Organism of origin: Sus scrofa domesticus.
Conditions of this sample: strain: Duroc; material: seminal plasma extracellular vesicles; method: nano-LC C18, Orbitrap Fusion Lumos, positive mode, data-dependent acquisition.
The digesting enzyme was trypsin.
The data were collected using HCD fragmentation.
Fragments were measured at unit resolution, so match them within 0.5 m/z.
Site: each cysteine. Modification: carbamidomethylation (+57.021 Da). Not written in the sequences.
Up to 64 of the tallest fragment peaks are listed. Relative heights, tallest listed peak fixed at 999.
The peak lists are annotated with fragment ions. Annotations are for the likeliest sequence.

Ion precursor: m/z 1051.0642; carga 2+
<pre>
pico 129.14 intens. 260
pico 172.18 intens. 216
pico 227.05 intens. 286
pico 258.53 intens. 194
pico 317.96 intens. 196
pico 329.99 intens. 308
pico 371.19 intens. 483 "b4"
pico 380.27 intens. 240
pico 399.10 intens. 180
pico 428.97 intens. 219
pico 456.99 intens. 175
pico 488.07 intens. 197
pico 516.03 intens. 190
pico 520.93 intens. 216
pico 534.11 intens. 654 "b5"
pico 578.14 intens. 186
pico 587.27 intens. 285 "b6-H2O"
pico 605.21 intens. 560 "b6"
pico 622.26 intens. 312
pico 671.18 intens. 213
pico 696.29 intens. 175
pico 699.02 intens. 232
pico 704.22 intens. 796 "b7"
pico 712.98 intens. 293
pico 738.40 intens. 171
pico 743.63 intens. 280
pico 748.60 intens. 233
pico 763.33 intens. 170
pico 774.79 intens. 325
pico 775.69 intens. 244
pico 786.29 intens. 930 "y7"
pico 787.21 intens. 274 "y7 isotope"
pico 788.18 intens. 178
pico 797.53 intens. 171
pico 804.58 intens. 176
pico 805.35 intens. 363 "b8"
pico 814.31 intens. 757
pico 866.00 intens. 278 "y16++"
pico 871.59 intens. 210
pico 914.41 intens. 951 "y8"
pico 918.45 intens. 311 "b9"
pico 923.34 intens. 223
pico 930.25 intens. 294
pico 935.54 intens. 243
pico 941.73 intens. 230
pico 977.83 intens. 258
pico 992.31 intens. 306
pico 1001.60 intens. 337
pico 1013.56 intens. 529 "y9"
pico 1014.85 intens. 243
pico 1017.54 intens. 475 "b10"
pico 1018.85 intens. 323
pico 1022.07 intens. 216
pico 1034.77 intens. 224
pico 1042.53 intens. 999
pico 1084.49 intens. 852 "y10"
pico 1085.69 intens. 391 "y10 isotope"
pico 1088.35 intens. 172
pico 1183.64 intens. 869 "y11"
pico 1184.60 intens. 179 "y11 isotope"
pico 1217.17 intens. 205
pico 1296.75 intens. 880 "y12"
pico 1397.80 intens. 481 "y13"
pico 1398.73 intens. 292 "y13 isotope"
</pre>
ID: PGSEYAVTLVAVKGNQQSPR
Match probability: 99%
PTMs: none
Monoisotopic mass: 2100.0964 Da
Error: +8.3 ppm
Explained intensity: 49%
Backbone bonds with an ion: 10 of 19
Peptide ends: one end was not made by the enzyme